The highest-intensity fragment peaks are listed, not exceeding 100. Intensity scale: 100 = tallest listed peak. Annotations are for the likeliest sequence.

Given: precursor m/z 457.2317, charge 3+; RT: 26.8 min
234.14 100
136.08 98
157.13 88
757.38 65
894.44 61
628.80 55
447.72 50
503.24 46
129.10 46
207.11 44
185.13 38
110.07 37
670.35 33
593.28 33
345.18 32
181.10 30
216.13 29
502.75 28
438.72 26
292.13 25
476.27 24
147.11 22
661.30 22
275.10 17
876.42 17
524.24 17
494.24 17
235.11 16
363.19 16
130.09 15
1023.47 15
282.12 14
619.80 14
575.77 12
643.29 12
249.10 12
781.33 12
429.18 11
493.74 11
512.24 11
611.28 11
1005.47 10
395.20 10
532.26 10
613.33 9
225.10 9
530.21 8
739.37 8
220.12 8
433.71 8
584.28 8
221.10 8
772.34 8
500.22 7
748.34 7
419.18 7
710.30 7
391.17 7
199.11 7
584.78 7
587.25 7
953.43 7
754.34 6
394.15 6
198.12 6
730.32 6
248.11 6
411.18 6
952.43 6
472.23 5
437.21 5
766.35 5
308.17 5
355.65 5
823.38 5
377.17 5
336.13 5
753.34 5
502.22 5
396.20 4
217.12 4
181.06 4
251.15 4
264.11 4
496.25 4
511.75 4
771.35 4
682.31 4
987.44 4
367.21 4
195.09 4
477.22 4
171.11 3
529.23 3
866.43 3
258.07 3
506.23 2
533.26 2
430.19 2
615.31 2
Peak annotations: 147.11 [y1], 234.14 [y2], 363.19 [y3], 476.27 [y4], 613.33 [y5], 670.35 [y6], 757.38 [y7], 511.75 [y9^2], 593.28 [y10^2], 628.80 [y11^2], 185.13 [b2], 129.10 [y1-H2O], 130.09 [y1-NH3], 216.13 [y2-H2O], 217.12 [y2-NH3], 345.18 [y3-H2O], 739.37 [y7-H2O], 1005.47 [y9-NH3], 502.75 [y9-H2O^2], 503.24 [y9-NH3^2], 584.28 [y10-H2O^2], 584.78 [y10-NH3^2], 619.80 [y11-H2O^2], 157.13 [a2], 195.09 [internal GH], 207.11 [internal AY-CO], 225.10 [internal HS], 235.11 [internal AY], 251.15 [internal HL], 264.11 [internal HSG-H2O], 282.12 [internal HSG], 292.13 [internal YQ], 308.17 [internal GHL], 395.20 [internal SGHL], 419.18 [internal HSGH], 429.18 [internal YQH], 437.21 [internal GHLE], 500.22 [internal AYQH], 110.07 [Imm-H], 136.08 [Imm-Y]
Candidate peptides:
1) IAYQHSGHLESK [99%]
Molecular formula: C60H92N18O19 | Error: -3.9 ppm | Matched intensity: 64% | Protein match: Uncharacterized protein C10orf62 (C10orf62, Q5T681) | Measured neutral mass: 1368.673 Da | Residues the ladder does not order: Q4-H5

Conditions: Sample organism: Homo sapiens. Fragmentation mode: HCD.